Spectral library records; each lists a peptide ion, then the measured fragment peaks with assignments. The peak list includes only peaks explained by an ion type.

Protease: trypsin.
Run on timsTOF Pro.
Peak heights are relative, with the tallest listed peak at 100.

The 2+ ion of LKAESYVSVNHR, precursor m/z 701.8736
<peaks>
312.172 | 7 <y(2)>
581.284 | 7 <y(10)^2>
612.319 | 9 <y(5)>
674.349 | 7 <b(6)-H2O>
693.358 | 9 <precursor-NH3^2>
711.391 | 5 <y(6)>
961.476 | 15 <y(8)>
1090.531 | 6 <y(9)>
1144.552 | 9 <y(10)-NH3>
1161.551 | 11 <y(10)>
1402.743 | 100 <precursor>
</peaks>
Probability correct: 0.99